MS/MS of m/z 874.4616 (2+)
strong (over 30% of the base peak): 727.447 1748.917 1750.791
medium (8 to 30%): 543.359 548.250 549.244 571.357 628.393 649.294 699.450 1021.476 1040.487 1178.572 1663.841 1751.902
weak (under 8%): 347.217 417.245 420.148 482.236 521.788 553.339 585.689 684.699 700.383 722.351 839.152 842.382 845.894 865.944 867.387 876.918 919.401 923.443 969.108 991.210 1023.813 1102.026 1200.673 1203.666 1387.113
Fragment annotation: no ion series assigned
ID: no confident match

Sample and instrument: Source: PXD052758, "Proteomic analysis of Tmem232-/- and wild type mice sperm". This sample is of Mus musculus origin. Recorded for this sample: material: sperm from caudal epididymis; time: 8 weeks old; multiplexed genotypes: Tmem232 knockout and wild type. Enzyme: trypsin. The experiment used timsTOF Pro as its mass spectrometer. Processing: isotope clusters collapsed and converted to charge 1; other peaks left as measured.